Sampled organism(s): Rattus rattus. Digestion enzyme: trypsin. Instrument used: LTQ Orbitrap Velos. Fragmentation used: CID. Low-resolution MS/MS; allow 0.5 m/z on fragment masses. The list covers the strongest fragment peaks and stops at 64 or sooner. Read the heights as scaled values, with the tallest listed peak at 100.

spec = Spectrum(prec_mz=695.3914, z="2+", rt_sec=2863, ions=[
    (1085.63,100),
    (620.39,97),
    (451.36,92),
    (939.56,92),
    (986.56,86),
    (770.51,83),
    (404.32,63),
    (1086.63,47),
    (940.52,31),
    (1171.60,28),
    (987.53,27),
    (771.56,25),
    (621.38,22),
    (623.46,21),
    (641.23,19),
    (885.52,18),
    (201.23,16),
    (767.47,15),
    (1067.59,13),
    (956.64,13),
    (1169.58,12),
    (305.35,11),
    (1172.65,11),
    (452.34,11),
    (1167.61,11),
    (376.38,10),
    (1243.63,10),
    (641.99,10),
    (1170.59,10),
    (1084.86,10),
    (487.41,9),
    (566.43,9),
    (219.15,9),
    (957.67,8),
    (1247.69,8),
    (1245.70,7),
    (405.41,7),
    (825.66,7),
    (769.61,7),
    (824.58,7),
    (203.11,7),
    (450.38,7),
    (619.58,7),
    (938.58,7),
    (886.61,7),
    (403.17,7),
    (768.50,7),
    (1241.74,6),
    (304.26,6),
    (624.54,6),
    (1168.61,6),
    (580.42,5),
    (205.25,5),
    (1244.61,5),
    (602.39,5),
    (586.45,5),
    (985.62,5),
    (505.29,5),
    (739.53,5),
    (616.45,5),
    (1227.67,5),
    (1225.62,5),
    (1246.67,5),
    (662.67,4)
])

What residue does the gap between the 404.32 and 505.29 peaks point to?
The interval measures 100.97 and matches threonine (T), residue mass 101.05.

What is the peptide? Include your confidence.
[iTRAQ8plex]-VTDFGDK[iTRAQ8plex]
Match probability: 99%

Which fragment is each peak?
m/z 620.39: b(3)
m/z 451.36: y(1)
m/z 939.56: b(6)
m/z 986.56: y(6)
m/z 770.51: y(4)
m/z 404.32: b(1)
m/z 940.52: b(6) iso1
m/z 987.53: y(6) iso1
m/z 771.56: y(4) iso1
m/z 621.38: b(3) iso1
m/z 623.46: y(3)
m/z 885.52: y(5)
m/z 767.47: b(4)
m/z 452.34: y(1) iso1
m/z 376.38: a(1)
m/z 487.41: b(2)-H2O
m/z 566.43: y(2)
m/z 405.41: b(1) iso1
m/z 824.58: b(5)
m/z 886.61: y(5) iso1
m/z 768.50: b(4) iso1
m/z 624.54: y(3) iso1
m/z 602.39: b(3)-H2O
m/z 505.29: b(2)
m/z 739.53: a(4)

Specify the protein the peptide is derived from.
Cytoplasmic dynein 1 heavy chain 1 (Dync1h1, P38650, Rattus norvegicus), residues 227 to 233 (shared; other genes: 1).

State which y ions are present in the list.
y1, y2, y3, y4, y5 and y6.